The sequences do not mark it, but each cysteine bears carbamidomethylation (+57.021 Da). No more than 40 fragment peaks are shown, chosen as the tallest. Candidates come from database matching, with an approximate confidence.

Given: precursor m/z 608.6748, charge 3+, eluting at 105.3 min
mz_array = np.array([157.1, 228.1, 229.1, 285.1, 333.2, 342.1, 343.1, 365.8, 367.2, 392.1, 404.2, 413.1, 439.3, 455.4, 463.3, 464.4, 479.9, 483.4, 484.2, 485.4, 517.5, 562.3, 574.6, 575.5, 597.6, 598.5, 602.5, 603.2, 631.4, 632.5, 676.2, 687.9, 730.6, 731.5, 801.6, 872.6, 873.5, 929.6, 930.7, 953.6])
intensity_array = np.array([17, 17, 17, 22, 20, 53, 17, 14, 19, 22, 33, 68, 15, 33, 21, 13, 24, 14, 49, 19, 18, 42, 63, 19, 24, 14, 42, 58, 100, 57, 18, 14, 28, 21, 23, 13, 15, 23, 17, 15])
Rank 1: [Carbamyl]-ALGGAALGAGLGAAVGGLATGR (highly likely)
Modifications: carbamylation on the N-terminus
Theoretical neutral mass: 1823.0013 Da
Intensity explained: 56%
Source protein: Glycine zipper domain-containing protein (KEC54_04725, A0AAX3WHR9)
Protein positions: 27-48
Species: Methylorubrum extorquens
Precursor neutral mass: 1823.003 Da
Peak assignments:
y7	631.4
b5	413.1
y6	574.6
b4	342.1
b6	484.2
y4	404.2
y8	730.6
b15²⁺ or b7	597.6
y9	801.6
y11	929.6
b3	285.1
y3	333.2
y6 M+1	575.5
y5	517.5
y1-H2O	157.1
y11 M+1	930.7
b2	228.1
b11-H2O²⁺	439.3
y8²⁺	365.8
y10	872.6

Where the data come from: Taxon: Methylorubrum extorquens PA1. Conditions of this sample: strain: PA1; material: bacterial cells. Digestion enzyme: trypsin. Spectra were recorded on Orbitrap Fusion using HCD fragmentation. Expect fragment mass errors of up to 0.5 m/z.